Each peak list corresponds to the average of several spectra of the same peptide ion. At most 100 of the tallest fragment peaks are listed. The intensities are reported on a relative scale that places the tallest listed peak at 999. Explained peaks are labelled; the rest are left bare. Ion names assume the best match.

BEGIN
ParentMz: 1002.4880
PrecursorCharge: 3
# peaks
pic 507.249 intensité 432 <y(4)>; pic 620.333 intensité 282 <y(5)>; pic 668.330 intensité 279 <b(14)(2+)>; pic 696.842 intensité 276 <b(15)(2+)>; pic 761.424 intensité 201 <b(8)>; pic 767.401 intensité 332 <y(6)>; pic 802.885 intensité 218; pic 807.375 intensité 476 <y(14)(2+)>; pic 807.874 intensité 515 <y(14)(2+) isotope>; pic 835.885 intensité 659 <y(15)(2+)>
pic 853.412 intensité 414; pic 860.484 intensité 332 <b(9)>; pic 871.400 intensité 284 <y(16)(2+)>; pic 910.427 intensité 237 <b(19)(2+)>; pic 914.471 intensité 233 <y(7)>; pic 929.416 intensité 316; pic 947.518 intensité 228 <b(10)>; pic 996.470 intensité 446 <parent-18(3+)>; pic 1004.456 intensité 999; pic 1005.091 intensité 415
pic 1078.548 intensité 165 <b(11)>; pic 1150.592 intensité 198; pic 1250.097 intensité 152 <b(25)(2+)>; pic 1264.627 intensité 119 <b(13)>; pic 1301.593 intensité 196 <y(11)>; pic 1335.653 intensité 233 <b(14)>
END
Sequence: LVHTGPGVVSMAN[Deamidated]AGPNTN[Deamidated]GSQFFIC[Carbamidomethyl]TVK (70%); alternatively LVHTGPGVVSMAN[Deamidated]AGPN[Deamidated]TNGSQFFIC[Carbamidomethyl]TVK (15%)
These differ only in where the modification sits.

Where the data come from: The sample is from Zea mays. MS/MS fragmentation: CID.